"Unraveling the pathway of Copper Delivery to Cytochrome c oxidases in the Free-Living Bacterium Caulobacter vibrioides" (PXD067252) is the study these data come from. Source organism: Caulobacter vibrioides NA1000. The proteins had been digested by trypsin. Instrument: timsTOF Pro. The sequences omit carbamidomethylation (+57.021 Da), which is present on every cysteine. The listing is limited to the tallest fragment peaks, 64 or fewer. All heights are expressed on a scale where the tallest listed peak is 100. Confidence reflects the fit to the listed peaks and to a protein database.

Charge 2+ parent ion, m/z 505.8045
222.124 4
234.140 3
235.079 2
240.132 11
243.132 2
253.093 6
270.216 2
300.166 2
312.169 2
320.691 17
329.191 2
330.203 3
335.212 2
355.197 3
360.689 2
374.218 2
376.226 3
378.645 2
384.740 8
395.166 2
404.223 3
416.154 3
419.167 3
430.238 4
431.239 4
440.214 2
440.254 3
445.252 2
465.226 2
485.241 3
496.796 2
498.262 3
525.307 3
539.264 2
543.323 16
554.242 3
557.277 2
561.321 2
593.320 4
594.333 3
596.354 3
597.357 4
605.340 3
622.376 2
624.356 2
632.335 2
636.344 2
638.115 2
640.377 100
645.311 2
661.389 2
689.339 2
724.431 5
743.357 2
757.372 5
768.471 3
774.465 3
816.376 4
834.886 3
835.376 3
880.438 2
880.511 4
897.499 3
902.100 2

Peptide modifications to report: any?
None.

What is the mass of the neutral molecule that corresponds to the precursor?
By the relation M = (m/z − 1.00728) × 2, M is 1009.594 Da.

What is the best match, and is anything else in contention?
LEKPITPGR (0.99)

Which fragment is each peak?
243.132 is b2; 312.169 is y3-NH3; 320.691 is y6++; 329.191 is y3; 355.197 is internal-EKP; 376.226 is y7-NH3++; 384.740 is y7++; 430.238 is y4; 440.254 is y8-H2O++; 496.796 is p-H2O++; 525.307 is y5-H2O; 543.323 is y5; 640.377 is y6; 768.471 is y7; 897.499 is y8

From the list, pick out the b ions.
b2.

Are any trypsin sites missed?
The peptide contains none.

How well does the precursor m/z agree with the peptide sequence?
The theoretical m/z is 505.8033, which gives an error of +2.4 ppm.

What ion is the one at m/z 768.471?
m/z 768.471 is due to y7, that is, the last 7 residues (KPITPGR), charge 1+.